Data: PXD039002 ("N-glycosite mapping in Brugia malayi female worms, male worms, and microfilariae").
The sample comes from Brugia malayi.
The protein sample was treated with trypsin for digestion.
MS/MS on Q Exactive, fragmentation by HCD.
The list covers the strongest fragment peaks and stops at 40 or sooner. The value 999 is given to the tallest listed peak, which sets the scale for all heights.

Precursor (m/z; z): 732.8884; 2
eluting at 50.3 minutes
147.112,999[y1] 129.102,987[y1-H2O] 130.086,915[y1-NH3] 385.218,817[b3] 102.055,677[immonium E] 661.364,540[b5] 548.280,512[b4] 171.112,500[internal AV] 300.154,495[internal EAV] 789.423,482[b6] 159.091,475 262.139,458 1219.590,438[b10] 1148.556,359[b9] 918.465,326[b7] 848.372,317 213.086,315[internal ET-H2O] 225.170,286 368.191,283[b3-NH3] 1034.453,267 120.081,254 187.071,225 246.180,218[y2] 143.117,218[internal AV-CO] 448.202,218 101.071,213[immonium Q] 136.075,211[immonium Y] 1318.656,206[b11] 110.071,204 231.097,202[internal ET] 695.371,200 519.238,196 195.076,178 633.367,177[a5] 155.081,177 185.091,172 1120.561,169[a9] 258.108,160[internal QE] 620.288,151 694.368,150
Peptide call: RLDYLQETEAVK
Chance of being right: 0.99
Alternative assignments: nothing close
Modifications: none
Formula: C64H105N17O22
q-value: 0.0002
Taxon: Brugia malayi
Measured neutral mass: 1463.762 Da